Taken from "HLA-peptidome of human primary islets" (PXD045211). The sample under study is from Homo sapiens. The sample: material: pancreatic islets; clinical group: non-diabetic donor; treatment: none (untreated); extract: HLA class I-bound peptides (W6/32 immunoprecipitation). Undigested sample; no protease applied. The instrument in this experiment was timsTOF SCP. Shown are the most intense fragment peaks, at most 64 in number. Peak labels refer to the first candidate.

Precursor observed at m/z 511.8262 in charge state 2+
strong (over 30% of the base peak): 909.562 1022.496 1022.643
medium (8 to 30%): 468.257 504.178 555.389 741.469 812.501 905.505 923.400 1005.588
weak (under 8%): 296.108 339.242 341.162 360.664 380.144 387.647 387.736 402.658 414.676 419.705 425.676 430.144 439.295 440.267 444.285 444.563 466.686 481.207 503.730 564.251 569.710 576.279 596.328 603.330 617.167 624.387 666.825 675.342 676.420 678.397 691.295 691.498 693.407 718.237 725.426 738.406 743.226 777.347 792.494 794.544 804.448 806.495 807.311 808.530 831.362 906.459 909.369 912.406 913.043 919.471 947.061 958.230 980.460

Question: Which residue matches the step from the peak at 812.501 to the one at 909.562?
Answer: The spacing of 97.061 matches proline (P), whose residue mass is 97.053.

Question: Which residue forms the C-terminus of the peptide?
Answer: That is valine (V).

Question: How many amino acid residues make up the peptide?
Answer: Peptide length = 9 residues.

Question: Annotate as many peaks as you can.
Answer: precursor at 1022.643 | y8 at 909.562 | y5 at 555.389 | b4 at 468.257 | y6 at 741.469 | y7 at 812.501 | b6 at 678.397 | b7 at 806.495 | b8-H2O++ at 444.285 | a4 at 440.267 | int. PIK at 339.242 | int. PAWPIK at 693.407

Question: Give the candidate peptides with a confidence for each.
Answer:
- LPAWPIKVV	99%

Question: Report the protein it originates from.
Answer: Lysosomal Pro-X carboxypeptidase (PRCP, P42785), residues 301 to 309.

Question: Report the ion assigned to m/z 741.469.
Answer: Identity of m/z 741.469: y6 - the last 6 residues (WPIKVV), charge 1+.